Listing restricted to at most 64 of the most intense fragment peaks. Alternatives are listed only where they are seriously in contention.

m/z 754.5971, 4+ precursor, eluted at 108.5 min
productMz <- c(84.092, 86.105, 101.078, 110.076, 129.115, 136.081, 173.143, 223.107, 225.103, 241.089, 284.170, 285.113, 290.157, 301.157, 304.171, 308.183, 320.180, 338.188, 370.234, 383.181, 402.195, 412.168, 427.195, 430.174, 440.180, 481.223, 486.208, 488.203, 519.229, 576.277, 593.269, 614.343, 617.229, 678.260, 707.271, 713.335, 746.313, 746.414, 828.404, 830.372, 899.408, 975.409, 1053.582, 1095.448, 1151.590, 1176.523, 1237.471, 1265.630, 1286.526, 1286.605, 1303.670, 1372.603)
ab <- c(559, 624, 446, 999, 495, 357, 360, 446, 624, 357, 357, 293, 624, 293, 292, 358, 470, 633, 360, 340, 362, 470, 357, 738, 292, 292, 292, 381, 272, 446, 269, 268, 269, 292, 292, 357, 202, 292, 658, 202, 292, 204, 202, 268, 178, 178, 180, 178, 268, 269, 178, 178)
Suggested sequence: HSLLDFDKPVSYGAQAEEEWHYEHK [90%]
PTMs: none; Calculated mass: 3014.3835 Da; Share of listed intensity explained: 26%; Bond coverage: 8 of 24; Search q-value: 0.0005; Precursor neutral mass: 3014.359 Da; Stretches of unproven order: H1-S2, L4-F6, K8-A16, W20-H21, Y22-E23, H24-K25
Annotated peaks:
225.103  b2
284.170  y2
320.180  b3-H2O
338.188  b3
430.174  int. HYE
576.277  y4
713.335  b6
828.404  b7
899.408  y6
1286.526  y9

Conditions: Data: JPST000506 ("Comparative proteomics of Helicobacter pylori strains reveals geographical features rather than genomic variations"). Sample details: organism: Helicobacter pylori. The proteins underwent trypsin digestion.